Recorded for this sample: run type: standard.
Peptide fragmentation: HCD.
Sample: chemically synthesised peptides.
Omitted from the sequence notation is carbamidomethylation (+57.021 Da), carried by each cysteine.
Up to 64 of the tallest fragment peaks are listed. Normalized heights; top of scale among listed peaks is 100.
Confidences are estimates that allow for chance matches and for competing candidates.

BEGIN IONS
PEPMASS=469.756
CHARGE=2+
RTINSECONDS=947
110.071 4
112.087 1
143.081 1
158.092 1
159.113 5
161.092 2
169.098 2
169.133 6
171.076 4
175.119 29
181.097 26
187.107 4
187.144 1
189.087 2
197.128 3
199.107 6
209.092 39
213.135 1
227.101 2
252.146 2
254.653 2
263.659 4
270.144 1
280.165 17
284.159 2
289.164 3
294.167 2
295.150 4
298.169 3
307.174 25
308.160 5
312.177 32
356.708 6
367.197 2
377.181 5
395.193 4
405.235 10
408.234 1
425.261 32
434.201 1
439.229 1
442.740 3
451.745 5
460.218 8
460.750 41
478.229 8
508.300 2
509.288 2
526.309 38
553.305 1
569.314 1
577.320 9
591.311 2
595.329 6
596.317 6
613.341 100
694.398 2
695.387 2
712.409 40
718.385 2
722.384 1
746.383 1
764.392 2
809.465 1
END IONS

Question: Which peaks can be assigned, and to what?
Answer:
m/z 110.071: imm. H
m/z 112.087: imm. R-NH3
m/z 158.092: y1-NH3
m/z 159.113: internal VS-CO
m/z 161.092: internal ST-CO
m/z 169.098: internal VS-H2O
m/z 169.133: internal PV-CO
m/z 171.076: internal ST-H2O
m/z 175.119: y1
m/z 187.107: internal VS
m/z 189.087: internal ST
m/z 197.128: internal PV
m/z 199.107: a2
m/z 209.092: b2-H2O
m/z 227.101: b2
m/z 254.653: y4-H2O++
m/z 263.659: y4++
m/z 284.159: internal PVS
m/z 294.167: y2-H2O
m/z 295.150: y2-NH3
m/z 298.169: y5-H2O++
m/z 307.174: y5++
m/z 308.160: b3-H2O
m/z 312.177: y2
m/z 356.708: y6++
m/z 395.193: b4-H2O
m/z 405.235: y7++
m/z 408.234: y3-NH3
m/z 425.261: y3
m/z 439.229: internal STLH
m/z 460.750: prec-H2O++
m/z 508.300: y4-H2O
m/z 509.288: y4-NH3
m/z 526.309: y4
m/z 595.329: y5-H2O
m/z 596.317: y5-NH3
m/z 613.341: y5
m/z 694.398: y6-H2O
m/z 695.387: y6-NH3
m/z 712.409: y6
m/z 746.383: b7-H2O
m/z 764.392: b7
m/z 809.465: y7

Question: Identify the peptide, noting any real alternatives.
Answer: EPVSTLHR
Probability: 99%

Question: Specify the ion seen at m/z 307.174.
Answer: mz=307.174; ion=y5++; description=the last 5 residues (STLHR), charge 2+